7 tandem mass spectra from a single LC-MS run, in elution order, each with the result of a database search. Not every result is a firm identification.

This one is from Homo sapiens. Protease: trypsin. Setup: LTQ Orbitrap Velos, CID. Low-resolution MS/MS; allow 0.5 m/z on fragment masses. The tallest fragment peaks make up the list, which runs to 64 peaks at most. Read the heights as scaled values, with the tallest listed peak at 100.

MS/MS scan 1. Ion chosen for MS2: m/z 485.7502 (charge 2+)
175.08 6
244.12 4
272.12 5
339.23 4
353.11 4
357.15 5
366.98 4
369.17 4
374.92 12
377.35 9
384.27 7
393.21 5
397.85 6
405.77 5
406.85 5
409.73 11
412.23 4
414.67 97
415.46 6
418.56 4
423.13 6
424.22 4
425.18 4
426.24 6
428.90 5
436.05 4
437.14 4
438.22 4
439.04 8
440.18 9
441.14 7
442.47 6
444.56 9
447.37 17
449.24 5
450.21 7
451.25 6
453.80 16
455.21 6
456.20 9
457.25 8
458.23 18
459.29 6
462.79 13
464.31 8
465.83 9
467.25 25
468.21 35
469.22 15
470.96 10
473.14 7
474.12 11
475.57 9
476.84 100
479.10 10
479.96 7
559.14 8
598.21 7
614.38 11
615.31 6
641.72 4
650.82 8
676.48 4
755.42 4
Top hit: not identified

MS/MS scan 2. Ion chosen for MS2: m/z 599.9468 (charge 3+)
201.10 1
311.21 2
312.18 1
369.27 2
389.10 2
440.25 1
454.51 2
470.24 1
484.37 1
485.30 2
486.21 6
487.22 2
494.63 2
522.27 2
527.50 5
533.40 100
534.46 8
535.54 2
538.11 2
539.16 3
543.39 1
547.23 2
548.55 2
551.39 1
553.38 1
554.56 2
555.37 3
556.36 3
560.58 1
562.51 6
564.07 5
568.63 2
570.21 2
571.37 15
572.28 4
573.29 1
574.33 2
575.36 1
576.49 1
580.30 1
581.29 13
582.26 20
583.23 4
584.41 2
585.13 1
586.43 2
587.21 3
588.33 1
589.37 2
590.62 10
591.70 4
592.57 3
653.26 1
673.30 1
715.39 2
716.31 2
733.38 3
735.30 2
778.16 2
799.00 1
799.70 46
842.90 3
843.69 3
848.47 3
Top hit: ISPASYNKEESEQMGK
Est. probability: 70%
Other candidates: another sequence or form, 30%
Annotated peaks: 533.40 is y9 2+, 581.29 is y10-H2O 2+, 582.26 is y10-NH3 2+, 590.62 is y10 2+, 716.31 is b7-NH3, 733.38 is b7, 799.70 is y14 2+, 842.90 is y15 2+

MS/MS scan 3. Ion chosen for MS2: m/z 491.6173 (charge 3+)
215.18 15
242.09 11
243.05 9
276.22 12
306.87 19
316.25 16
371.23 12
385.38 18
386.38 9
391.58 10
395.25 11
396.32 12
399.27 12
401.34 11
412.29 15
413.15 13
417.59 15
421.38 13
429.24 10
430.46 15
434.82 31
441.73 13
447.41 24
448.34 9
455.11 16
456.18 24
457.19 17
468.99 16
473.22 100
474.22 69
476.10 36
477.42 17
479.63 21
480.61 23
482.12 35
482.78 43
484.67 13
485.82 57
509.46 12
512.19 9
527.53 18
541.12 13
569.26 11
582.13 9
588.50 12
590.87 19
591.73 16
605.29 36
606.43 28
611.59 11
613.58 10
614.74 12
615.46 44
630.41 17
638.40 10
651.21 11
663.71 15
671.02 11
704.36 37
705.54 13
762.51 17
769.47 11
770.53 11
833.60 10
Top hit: RKLELEVETVEK
Est. probability: 55%
Other candidates: another sequence or form, 45%
Annotated peaks: 276.22 is y2, 385.38 is b6 2+, 434.82 is b7 2+, 476.10 is y4, 485.82 is p-H2O 3+, 605.29 is y5, 704.36 is y6, 705.54 is y6 M+1, 769.47 is b6

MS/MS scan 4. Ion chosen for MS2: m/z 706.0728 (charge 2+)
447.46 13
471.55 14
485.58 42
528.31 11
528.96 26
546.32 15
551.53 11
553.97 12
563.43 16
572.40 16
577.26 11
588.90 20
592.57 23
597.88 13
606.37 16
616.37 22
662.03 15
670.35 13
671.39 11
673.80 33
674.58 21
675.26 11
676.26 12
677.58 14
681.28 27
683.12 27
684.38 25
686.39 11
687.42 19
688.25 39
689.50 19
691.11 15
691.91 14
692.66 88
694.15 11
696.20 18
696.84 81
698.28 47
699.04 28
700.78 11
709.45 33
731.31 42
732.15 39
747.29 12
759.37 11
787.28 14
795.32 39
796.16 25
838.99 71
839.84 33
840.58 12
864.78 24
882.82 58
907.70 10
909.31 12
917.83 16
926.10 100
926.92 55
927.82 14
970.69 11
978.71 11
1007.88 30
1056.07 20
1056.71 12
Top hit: unidentified

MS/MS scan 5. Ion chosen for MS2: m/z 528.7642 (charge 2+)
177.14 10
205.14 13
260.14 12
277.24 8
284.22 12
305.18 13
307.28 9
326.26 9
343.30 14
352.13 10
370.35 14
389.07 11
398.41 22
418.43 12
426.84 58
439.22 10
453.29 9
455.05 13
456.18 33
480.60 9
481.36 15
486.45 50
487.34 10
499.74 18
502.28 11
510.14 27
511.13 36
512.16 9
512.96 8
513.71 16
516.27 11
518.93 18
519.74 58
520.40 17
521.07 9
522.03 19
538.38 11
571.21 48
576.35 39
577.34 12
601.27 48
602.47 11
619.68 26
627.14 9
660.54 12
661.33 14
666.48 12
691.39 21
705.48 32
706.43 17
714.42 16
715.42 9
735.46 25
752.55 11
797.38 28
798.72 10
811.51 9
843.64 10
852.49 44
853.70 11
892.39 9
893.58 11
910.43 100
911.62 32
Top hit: GFFEGTIASK
Est. probability: 85%
Other candidates: another sequence or form, 15%
Annotated peaks: 177.14 is a2, 205.14 is b2, 305.18 is y3, 352.13 is b3, 418.43 is y4, 426.84 is y8 2+, 453.29 is a4, 481.36 is b4, 519.74 is p-H2O 2+, 538.38 is b5, 576.35 is y6, 577.34 is y6 M+1, 705.48 is y7, 706.43 is y7 M+1, 752.55 is b7, 852.49 is y8, 892.39 is b9-H2O, 910.43 is b9, 911.62 is b9 M+1

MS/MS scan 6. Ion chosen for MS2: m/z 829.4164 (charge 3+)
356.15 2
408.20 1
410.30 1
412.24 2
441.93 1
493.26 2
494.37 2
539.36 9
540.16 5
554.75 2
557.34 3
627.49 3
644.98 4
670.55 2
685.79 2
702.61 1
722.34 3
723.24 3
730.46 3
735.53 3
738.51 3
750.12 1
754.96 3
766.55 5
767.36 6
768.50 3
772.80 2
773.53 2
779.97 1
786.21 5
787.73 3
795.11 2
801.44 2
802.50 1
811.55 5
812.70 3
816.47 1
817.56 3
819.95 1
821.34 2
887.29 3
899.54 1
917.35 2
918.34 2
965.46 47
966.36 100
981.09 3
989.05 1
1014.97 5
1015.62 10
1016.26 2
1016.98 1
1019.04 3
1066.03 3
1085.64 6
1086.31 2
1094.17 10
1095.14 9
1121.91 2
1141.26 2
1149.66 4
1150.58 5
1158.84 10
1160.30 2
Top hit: GIEGTVPYVTTDYNFKLPGASEK
Est. probability: 90%
Other candidates: n/a
Annotated peaks: 539.36 is b6-H2O, 557.34 is b6, 627.49 is y11 2+, 735.53 is y13 2+, 811.55 is y8-H2O, 812.70 is y8-H2O M+1, 817.56 is b8, 965.46 is y17 2+, 1014.97 is y18 2+, 1094.17 is y20 2+, 1158.84 is y21 2+

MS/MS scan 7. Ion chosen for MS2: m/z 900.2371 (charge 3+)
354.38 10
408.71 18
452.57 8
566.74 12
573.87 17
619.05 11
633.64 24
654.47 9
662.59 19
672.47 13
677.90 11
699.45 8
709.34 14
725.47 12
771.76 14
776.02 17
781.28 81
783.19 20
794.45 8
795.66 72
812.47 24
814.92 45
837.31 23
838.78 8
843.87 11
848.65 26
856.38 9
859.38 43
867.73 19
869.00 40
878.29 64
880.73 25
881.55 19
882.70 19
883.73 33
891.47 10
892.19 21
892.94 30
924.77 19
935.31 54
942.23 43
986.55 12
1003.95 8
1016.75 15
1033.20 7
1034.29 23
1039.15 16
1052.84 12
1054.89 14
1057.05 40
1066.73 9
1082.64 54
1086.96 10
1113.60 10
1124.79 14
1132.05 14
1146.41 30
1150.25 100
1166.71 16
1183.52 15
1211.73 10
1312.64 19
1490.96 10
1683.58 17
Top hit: no peptide assigned